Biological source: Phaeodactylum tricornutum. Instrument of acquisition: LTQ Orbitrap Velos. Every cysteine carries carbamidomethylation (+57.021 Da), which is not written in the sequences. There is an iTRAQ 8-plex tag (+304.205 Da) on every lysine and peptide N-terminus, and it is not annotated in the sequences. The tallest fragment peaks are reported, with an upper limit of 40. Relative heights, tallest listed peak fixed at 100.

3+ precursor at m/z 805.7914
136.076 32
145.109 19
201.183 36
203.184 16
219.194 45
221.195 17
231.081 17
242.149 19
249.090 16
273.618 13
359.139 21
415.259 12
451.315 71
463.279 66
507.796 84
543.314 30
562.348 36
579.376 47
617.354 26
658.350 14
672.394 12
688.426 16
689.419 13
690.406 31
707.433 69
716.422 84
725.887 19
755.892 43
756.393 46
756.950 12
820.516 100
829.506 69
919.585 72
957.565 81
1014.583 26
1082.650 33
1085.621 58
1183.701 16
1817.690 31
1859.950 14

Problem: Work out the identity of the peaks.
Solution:
- 451.315: y(1)
- 579.376: y(2)
- 707.433: y(3)
- 820.516: y(4)
- 919.585: y(5)
- 1082.650: y(6)
- 1183.701: y(7)
- 463.279: b(2)
- 617.354: b(4)
- 716.422: b(5)
- 829.506: b(6)
- 957.565: b(7)
- 1014.583: b(8)
- 1085.621: b(9)
- 562.348: y(2)-NH3
- 689.419: y(3)-H2O
- 690.406: y(3)-NH3
- 688.426: a(5)
- 231.081: internal-M[Oxidation]T-H2O
- 242.149: internal-LQ
- 249.090: internal-M[Oxidation]T
- 136.076: Imm-Y

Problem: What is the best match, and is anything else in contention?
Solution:
1. GTPGVLQGAM[Oxidation]TYVIQQK (almost certain)

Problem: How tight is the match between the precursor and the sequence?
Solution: The calculated m/z equals 805.7890; accordingly, the error equals +2.9 ppm.

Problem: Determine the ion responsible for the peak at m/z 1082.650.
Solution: m/z 1082.650 is labelled y(6), which refers to the last 6 residues (YVIQQK), charge 1+.